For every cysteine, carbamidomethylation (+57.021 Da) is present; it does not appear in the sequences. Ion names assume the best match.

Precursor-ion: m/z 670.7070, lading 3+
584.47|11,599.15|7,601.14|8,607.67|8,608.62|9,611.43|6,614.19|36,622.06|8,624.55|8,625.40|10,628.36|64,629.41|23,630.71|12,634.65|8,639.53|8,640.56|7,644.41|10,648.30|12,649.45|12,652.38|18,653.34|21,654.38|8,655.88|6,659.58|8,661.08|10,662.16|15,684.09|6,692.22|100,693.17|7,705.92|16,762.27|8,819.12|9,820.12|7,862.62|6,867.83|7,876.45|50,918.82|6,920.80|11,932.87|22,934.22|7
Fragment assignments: 692.22: y12++, 628.36: b5, 648.30: b11++, 819.12: b14++, 876.45: b15++, 932.87: b16++, 639.53: b11-H2O++, 629.41: b5 isotope
Assignment: IRENDARLVEVNLNNIK
Chance of being right: 0.95
Formula: C85H148N28O28; Calculated monoisotopic mass: 2009.1018 Da; Precursor error: -1.3 ppm; Organism: Mus musculus; Order not shown by the fragments: I1-D5, A6-V11, N12-N14

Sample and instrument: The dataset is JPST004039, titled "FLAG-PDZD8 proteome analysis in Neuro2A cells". Origin (species): Mus musculus. Peptides were generated by digestion with trypsin. The instrument was LTQ Orbitrap. Fragment m/z values are accurate only to about 0.5.